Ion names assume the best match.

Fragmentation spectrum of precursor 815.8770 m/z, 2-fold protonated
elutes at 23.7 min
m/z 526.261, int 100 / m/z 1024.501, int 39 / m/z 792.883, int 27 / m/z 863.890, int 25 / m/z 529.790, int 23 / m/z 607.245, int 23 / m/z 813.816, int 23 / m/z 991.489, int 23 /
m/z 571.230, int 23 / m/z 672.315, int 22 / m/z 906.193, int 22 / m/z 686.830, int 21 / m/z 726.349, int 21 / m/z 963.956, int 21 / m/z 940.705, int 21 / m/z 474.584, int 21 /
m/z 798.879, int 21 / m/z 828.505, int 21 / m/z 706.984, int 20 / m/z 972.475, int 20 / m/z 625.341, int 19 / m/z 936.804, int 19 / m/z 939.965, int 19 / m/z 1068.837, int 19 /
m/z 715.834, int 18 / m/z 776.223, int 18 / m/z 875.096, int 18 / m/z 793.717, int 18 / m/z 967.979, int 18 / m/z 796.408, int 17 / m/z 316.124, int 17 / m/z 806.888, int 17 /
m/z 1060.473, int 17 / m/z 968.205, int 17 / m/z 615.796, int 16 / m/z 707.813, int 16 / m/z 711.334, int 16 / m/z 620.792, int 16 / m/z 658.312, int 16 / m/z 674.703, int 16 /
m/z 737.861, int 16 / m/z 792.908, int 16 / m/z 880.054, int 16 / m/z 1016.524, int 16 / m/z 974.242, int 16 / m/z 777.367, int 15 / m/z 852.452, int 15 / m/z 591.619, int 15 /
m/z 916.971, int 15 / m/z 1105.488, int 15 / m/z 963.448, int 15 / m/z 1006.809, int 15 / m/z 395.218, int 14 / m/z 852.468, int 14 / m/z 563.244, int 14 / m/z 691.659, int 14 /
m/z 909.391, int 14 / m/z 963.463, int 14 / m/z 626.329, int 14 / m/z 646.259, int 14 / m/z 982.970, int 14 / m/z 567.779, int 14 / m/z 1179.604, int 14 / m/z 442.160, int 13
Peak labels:
- y4, 526.261
- y7, 852.452
- y9, 1024.501
- y12++, 658.312
- y13++, 686.830
- b5, 316.124
- b8, 607.245
- b13, 1105.488
- y11-H2O++, 620.792
- b9-H2O, 646.259
Likeliest peptide: GGSGGGSFGDNLVTRSY (confidence 90%)
Mods: none; Chemical formula: C68H103N21O26; Precursor error: +0.7 ppm; Intensity explained: 22%; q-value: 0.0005; Residues the ladder does not order: G1-G4, G6-F8, G9-D10, N11-V13, T14-Y17

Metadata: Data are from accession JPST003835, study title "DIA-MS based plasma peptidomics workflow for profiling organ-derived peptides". Origin (species): Mus musculus. Sample details: material: plasma; extract: endogenous peptide extract. Prep note: protease digestion skipped. For these measurements the instrument was timsTOF HT.